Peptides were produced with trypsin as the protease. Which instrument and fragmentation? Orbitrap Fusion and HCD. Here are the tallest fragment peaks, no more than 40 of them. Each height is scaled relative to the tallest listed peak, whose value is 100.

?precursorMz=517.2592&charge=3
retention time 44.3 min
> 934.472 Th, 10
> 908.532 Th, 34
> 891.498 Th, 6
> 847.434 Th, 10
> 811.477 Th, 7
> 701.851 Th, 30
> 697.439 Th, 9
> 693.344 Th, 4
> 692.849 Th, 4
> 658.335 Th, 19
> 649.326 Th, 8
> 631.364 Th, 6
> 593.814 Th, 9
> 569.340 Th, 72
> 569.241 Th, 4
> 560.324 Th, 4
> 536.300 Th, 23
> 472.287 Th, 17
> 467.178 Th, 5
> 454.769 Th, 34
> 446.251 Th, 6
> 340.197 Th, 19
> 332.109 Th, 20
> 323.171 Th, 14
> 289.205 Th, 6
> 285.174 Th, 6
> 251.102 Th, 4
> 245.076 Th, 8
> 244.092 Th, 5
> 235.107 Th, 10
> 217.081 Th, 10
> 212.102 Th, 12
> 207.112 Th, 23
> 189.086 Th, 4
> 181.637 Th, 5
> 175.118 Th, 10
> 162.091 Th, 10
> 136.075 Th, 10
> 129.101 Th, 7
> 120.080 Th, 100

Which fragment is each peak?
ion	m/z
y1	175.118
y4	472.287
y5	569.340
y5++	285.174
y6	697.439
y7	811.477
y8	908.532
y8++	454.769
y9++	536.300
y10++	593.814
y11++	658.335
y12++	701.851
b2	235.107
y8-NH3	891.498
y8-NH3++	446.251
y11-H2O++	649.326
y12-H2O++	692.849
y12-NH3++	693.344
a2	207.112
internal-SE-CO	189.086
internal-PN	212.102
internal-SE	217.081
internal-ED	245.076
internal-SED	332.109
internal-PNK	340.197
imm F	120.080
imm Y	136.075

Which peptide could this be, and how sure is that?
FSEDYPNKPPTVR
Confidence: confident, 99%

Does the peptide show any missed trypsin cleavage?
Zero missed sites.

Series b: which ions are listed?
b2.